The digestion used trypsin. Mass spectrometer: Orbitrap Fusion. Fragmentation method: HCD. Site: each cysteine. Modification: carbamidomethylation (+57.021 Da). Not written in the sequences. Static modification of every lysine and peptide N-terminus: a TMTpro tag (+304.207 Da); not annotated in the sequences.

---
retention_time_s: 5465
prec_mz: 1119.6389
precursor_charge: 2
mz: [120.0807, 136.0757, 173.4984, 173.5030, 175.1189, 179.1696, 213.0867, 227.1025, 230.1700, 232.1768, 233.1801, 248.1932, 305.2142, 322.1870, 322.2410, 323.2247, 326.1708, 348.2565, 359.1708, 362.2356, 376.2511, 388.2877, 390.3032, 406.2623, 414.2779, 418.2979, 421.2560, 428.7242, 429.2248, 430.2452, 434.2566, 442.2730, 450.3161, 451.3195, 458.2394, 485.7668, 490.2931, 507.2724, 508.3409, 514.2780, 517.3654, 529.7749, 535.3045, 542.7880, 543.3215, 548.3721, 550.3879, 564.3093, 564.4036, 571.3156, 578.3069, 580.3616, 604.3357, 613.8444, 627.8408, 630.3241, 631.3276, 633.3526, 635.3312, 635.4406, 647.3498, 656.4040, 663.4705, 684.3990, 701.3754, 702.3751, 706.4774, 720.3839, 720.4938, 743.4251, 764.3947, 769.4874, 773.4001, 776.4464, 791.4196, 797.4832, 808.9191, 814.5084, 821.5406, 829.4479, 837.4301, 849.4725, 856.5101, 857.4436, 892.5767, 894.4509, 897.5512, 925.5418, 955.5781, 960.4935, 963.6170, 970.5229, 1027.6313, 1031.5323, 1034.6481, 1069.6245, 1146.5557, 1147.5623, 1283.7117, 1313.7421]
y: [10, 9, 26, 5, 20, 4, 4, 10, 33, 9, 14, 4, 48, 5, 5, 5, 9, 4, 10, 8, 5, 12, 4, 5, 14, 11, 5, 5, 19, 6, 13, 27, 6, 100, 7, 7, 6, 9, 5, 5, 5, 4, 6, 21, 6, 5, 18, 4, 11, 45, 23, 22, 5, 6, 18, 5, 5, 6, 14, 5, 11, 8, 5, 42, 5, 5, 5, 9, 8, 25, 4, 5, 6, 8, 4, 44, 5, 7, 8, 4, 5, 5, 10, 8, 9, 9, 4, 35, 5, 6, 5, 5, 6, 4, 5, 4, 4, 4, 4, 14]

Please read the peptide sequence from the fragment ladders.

For the precursor at m/z 1119.6389 in charge state 2+, the neutral mass is 2237.263 Da.

Series: y; read from: C-terminus; start: water plus a proton (19.018):
y1 451.3195: +432.3017 = K(+304.21)
y2 580.3616: +129.0421 = E
y3 743.4251: +163.0635 = Y
y4 856.5101: +113.0850 = L/I
y5 955.5781: +99.0680 = V
y6 1069.6245: +114.0464 = N
y8 1313.7421: +244.1176 = a gap that could be F + P, or L/I + M
Between the last y ion and the whole peptide (MH+): 924.53 = a gap that this step does not resolve

b ladder from the N-terminus, baseline proton = 1.007:
b1 442.2730: +441.2657 = H with the terminal +304.21
b2 571.3156: +129.0426 = E
b3 684.3990: +113.0834 = L/I
b4 797.4832: +113.0842 = L/I
b5 925.5418: +128.0586 = Q
b(n) 1283.7117: +358.1699 = a gap that this step does not resolve

So far the sequence reads HELLQ[244.1176 Da]NVLYEK, with masses in place of the unread parts. Leu and Ile weigh the same, so both are written L.

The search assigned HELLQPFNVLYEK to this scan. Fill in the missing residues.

The gap of 244.1176 is PF, calculated 244.121.
The whole peptide comes to 2237.271 Da, against 2237.263 measured.

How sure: almost certain
Peak identities:
  120.08 Imm-F
  136.08 Imm-Y
  305.21 tag ion
  359.17 internal PFN
  414.28 a1
  442.27 b1
  451.32 y1
  458.24 internal PFNV
  543.32 a2
  571.32 b2
  580.36 y2
  633.35 b8-18^2+
  656.40 a3
  684.40 b3
  743.43 y3
  769.49 a4
  797.48 b4
  856.51 y4
  897.55 a5
  925.54 b5
  955.58 y5
  1069.62 y6
  1283.71 b8
  1313.74 y8